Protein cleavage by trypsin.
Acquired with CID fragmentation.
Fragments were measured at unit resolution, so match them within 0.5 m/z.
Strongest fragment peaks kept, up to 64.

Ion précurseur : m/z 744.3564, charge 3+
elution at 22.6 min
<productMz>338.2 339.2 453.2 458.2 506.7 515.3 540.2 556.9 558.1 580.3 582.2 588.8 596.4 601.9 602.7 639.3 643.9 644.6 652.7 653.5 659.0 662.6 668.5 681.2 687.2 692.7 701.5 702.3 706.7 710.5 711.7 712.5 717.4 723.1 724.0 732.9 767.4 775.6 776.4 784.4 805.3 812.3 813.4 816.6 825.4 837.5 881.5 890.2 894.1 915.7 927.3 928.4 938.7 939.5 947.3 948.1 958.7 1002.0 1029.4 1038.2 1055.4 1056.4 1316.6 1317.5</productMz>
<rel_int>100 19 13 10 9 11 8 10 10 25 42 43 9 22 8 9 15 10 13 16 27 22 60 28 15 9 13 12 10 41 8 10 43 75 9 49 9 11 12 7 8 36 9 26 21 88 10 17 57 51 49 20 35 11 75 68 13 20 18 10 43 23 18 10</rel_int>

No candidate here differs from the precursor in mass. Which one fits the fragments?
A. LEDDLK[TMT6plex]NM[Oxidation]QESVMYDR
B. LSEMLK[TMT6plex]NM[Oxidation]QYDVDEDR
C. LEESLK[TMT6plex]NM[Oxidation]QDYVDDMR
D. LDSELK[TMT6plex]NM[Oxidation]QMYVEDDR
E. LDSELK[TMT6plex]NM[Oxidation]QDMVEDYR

E (LDSELK[TMT6plex]NM[Oxidation]QDMVEDYR).

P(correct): 0.99
Fragment assignments:
y(2): 338.2
y(3): 453.2
b(6)++: 458.2
b(7)++: 515.3
b(5)-H2O: 540.2
y(4): 582.2
b(8)++: 588.8
y(12)+++: 596.4
y(9)++: 601.9
b(9)-H2O++: 643.9
b(9)++: 652.7
y(10)++: 659.0
y(14)+++: 668.5
y(5): 681.2
b(10)-H2O++: 701.5
b(10)++: 710.5
y(6): 812.3
y(6) 13C: 813.4
b(12)-H2O++: 816.6
b(12)++: 825.4
y(11)++: 837.5
b(13)++: 890.2
y(12)++: 894.1
b(6): 915.7
y(7): 927.3
y(7) 13C: 928.4
b(14)++: 947.3
y(13)++: 958.7
y(14)++: 1002.0
b(7) or b(15)++: 1029.4
y(8): 1055.4
y(8) 13C: 1056.4
y(10): 1316.6
y(10) 13C: 1317.5